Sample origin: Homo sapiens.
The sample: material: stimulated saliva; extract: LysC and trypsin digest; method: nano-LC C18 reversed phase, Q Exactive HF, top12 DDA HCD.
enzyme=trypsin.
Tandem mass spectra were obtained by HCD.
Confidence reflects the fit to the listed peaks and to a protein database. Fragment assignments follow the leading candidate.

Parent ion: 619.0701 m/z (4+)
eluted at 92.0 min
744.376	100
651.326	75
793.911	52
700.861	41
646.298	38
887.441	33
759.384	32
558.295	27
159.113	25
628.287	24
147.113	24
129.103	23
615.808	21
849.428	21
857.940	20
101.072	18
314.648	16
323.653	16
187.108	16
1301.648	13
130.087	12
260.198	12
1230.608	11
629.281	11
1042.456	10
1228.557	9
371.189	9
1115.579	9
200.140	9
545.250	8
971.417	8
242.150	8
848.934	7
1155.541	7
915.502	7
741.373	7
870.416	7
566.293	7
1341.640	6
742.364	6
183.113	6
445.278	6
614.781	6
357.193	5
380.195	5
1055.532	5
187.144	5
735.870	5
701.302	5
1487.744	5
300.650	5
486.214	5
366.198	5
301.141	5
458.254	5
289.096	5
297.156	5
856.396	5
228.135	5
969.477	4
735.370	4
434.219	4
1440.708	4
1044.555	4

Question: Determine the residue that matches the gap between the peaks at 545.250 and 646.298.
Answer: For a gap of 101.048, the match is threonine (T), with residue mass 101.048.

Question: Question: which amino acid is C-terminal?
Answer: K, that is, lysine.

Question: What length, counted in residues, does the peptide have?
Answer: 22 amino acid residues.

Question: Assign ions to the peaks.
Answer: 147.113 y1 +K | 260.198 y2 +L | 445.278 y4 +NA | 915.502 y8 | 458.254 y8++ | 1115.579 y10 +AE | 558.295 y10++ | 1230.608 y11 +D | 615.808 y11++ | 1301.648 y12 +A | 651.326 y12++ | 700.861 y13++ +V | 1487.744 y14 +S | 744.376 y14++ | 793.911 y15++ +V | 857.940 y16++ +Q | 545.250 b4 | 646.298 b5 +T | 323.653 b5++ | 759.384 b6 +L | 380.195 b6++ | 887.441 b7 +Q | 129.103 y1-H2O | 130.087 y1-NH3 | 735.370 y14-H2O++ | 735.870 y14-NH3++ | 848.934 y16-H2O++ | 849.428 y16-NH3++ | 628.287 b5-H2O | 314.648 b5-H2O++ | 741.373 b6-H2O | 371.189 b6-H2O++ | 870.416 b7-NH3 | 969.477 b8-NH3 | 1055.532 b9-H2O | 1341.640 b12-NH3 | 159.113 int VS-CO | 187.108 int VS | 200.140 int QV-CO | 228.135 int QV | 242.150 int LQ | 289.096 int QC(+57.02) | 101.072 imm(Q)

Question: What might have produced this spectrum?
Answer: KQC(+57.02)QTLQVSVADAEQRGENALK (prob. 99%)

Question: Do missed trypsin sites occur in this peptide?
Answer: Yes; the enzyme missed 2, after K1 and R16.

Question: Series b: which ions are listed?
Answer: b4, b5, b6 and b7.